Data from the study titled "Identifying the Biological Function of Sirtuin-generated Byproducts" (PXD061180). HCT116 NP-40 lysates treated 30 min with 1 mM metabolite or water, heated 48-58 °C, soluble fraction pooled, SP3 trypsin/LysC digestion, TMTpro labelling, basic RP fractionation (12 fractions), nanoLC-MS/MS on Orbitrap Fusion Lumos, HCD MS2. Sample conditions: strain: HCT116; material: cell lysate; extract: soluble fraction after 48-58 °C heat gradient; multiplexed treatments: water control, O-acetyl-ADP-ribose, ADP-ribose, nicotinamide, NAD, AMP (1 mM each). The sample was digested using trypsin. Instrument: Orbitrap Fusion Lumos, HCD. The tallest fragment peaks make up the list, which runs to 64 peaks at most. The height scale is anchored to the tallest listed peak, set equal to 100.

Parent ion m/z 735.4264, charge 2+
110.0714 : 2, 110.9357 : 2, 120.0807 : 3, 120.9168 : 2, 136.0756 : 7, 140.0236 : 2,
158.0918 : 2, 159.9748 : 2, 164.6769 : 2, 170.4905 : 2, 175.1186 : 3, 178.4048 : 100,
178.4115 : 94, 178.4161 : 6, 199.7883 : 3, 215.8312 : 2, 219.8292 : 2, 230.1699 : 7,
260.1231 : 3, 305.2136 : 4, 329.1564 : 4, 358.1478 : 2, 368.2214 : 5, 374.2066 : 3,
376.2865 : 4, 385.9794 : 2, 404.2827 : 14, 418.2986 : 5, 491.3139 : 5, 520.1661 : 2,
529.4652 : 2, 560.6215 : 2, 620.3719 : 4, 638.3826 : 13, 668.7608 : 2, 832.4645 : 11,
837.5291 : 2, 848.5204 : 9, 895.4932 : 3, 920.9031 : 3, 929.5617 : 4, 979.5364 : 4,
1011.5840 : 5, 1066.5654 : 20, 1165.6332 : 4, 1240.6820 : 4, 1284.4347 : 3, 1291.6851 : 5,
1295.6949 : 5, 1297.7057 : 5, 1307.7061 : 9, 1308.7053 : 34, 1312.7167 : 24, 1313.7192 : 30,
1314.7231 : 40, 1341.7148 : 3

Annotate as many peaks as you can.
175.1186,y1
832.4645,y7
979.5364,y8
1066.5654,y9
404.2827,b1
491.3139,b2
638.3826,b3
848.5204,b5
1011.5840,b6
158.0918,y1-NH3
329.1564,y3-NH3
620.3719,b3-H2O
376.2865,a1
120.0807,F immonium
136.0756,Y immonium
305.2136,cleaved tag

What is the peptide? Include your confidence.
[TMTpro]-VSFPLYLNGR (very high)

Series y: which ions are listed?
y1, y7, y8 and y9.

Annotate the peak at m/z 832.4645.
The m/z 832.4645 peak is y7, meaning the last 7 residues (PLYLNGR), charge 1+.

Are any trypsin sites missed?
Missed cleavages: none.